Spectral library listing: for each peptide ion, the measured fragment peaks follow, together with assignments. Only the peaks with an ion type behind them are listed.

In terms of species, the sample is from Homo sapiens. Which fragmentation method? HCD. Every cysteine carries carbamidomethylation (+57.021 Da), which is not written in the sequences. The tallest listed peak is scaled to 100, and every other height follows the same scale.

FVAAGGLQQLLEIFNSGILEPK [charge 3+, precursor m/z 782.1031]
101.071 14 imm Q
102.056 7 imm E
120.081 100 imm F
129.066 5 internal-AG
129.102 16 y1-18
130.086 7 y1-17
143.118 4 internal-VA-28
147.113 18 y1
171.113 5 internal-VA
199.181 4 internal-LL-28
202.082 9 internal-NS
215.139 12 internal-LE-28
219.149 64 a2
226.155 13 y2-18
227.175 6 internal-LL
228.134 4 internal-GGL
233.165 5 internal-IF-28
242.150 8 internal-LQ
243.134 22 internal-LE
244.165 79 y2
247.144 37 b2
257.124 11 internal-QQ
258.145 7 internal-SGI
259.104 6 internal-NSG
261.160 4 internal-IF
262.118 9 internal-FN
284.196 4 internal-GIL
299.171 8 internal-GLQ
318.181 17 b3
355.197 37 y3-18
356.218 5 internal-LLE
370.208 10 internal-LQQ
372.187 9 internal-NSGI
373.208 11 y3
375.202 5 internal-IFN
427.229 4 internal-GLQQ
486.293 11 y4
503.261 10 b6
588.350 5 a7
598.334 4 b7-18
616.347 10 b7
656.398 7 y6
743.429 10 y7
744.406 8 b8
840.446 5 y8-17
855.441 4 b9-17
857.476 18 y8
872.463 20 b9
968.526 4 b10-17
985.549 12 b10
1004.540 22 y9
1117.628 9 y10
1227.672 6 b12
1228.659 4 y11-18
1246.669 7 y11
Certainty: firm

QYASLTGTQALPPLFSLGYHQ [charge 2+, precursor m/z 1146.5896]
101.071 5 a1
110.071 8 imm H
120.081 4 imm F
130.050 2 y1-17
131.081 2 internal-AS-28
136.076 8 imm Y
147.076 5 y1
159.076 3 internal-AS
173.128 5 internal-SL-28
183.149 5 internal-LP-28
185.127 5 internal-AL
201.124 6 internal-SL
211.144 6 internal-LP
215.139 2 internal-LT
235.107 2 internal-YA
264.134 11 a2
275.103 7 b2-17
282.179 6 internal-ALP
284.134 23 y2
292.129 10 b2
301.126 2 internal-YH
308.196 9 internal-LPP
322.139 3 internal-YAS
345.154 5 b3-18
346.139 8 b3-17
363.165 13 b3
432.186 9 b4-18
433.166 9 b4-17
447.198 3 y3
450.198 5 b4
455.266 9 internal-PPLF
504.219 13 y4
542.297 7 internal-PPLFS
545.271 6 b5-18
617.305 9 y5
647.305 8 b6-17
655.379 5 internal-PPLFSL
686.319 6 y6-18
704.333 18 y6
804.388 5 b8-18
851.402 11 y7
964.481 5 y8
1003.480 7 b10-18
1004.460 6 b10-17
1061.541 13 y9
1140.586 11 y10-18
1141.558 11 y10-17
1158.593 100 y10
1271.667 8 y11
1342.701 5 y12
1628.831 2 y15
Certainty: firm

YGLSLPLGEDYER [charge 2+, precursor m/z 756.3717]
136.075 21 imm Y
158.092 1 y1-17
171.112 1 internal-GL
173.128 2 internal-LS-28
175.118 8 y1
193.098 2 a2
201.123 5 internal-LS
221.092 18 b2
240.133 8 internal-GLS-18
258.144 7 internal-GLS
334.175 3 b3
371.228 2 internal-GLSL
403.196 28 b4-18
421.205 6 b4
467.225 19 y3
489.728 8 y8(2+)
506.297 6 a5
516.280 2 b5-18
534.289 2 b5
582.250 7 y4
768.308 18 y6
881.398 7 y7
960.443 5 y8-18
961.429 3 y8-17
978.451 100 y8
1178.560 8 y10
Certainty: firm